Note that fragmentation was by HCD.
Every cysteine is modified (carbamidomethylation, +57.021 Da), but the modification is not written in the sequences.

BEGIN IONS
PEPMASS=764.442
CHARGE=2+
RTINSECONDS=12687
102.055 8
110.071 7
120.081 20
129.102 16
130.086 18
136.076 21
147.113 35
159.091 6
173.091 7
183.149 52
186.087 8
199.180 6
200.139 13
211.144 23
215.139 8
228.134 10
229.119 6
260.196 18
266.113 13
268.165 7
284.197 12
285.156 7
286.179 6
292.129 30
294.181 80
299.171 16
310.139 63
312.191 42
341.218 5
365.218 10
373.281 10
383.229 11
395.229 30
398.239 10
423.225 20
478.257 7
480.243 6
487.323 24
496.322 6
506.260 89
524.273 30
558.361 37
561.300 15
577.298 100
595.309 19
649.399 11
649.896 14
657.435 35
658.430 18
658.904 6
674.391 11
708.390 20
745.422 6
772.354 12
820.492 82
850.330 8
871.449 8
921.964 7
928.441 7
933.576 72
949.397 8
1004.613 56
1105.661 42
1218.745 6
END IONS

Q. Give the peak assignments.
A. 129.102 (y(1)-H2O), 130.086 (y(1)-NH3), 136.076 (imm Y), 147.113 (y(1)), 173.091 (internal-TA), 183.149 (internal-PL-CO), 186.087 (internal-AN), 200.139 (internal-NL-CO), 211.144 (internal-PL), 215.139 (internal-LT), 228.134 (internal-NL), 260.196 (y(2)), 285.156 (internal-VAN), 292.129 (b(3)-H2O), 294.181 (internal-TPL-H2O), 299.171 (internal-ANL), 310.139 (b(3)), 312.191 (internal-TPL), 341.218 (internal-NLI), 373.281 (y(3)), 383.229 (internal-PLTA), 395.229 (a(4)), 398.239 (internal-VANL), 423.225 (b(4)), 487.323 (y(4)), 506.260 (b(5)-H2O), 524.273 (b(5)), 558.361 (y(5)), 577.298 (b(6)-H2O), 595.309 (b(6)), 649.399 (y(12)-H2O 2+), 649.896 (y(12)-H2O 2+ iso1), 657.435 (y(6)), 708.390 (b(7)), 820.492 (y(7)), 871.449 (b(8)), 933.576 (y(8)), 1004.613 (y(9)), 1105.661 (y(10)), 1218.745 (y(11))

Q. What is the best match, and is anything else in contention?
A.
  [Gln->pyro-Glu]-QTPLTALYVANLIK: almost certain